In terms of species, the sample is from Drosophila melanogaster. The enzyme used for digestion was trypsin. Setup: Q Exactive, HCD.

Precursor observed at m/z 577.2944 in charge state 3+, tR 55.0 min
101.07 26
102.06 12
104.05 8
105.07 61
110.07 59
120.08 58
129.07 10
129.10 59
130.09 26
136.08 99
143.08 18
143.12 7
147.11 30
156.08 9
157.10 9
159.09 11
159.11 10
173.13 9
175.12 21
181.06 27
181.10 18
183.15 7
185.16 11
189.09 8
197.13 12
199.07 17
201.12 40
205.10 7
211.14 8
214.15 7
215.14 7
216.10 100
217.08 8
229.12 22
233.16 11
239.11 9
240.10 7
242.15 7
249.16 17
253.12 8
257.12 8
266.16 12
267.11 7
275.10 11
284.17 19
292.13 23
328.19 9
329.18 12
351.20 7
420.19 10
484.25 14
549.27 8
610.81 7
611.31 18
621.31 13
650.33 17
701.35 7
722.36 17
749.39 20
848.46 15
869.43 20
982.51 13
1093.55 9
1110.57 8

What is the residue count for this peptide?
A total of 14 residues.

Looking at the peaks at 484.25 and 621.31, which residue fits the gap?
Between the peaks lies a gap of 137.06, matching histidine (H), for which the residue mass is 137.06.

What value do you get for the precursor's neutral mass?
Taking the proton mass 1.00728 off the m/z and then multiplying by 3 gives 1728.861 Da.

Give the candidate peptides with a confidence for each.
SQIYQQLFTHAEHK (confident, 99%)

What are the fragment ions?
101.07 = imm. Q, 102.06 = imm. E, 110.07 = imm. H, 120.08 = imm. F, 129.10 = y1-H2O, 130.09 = y1-NH3, 136.08 = imm. Y, 147.11 = y1, 199.07 = b2-NH3, 214.15 = int QI-CO, 216.10 = b2, 239.11 = int TH, 242.15 = int QI, 257.12 = int QQ, 266.16 = y2-H2O, 267.11 = int EH, 284.17 = y2, 292.13 = int YQ, 329.18 = b3, 420.19 = int YQQ, 484.25 = y4, 610.81 = y10-H2O++, 611.31 = y10-NH3++, 621.31 = y5, 650.33 = b11-H2O++, 701.35 = y11++, 722.36 = y6, 869.43 = y7, 982.51 = y8, 1093.55 = y9-NH3, 1110.57 = y9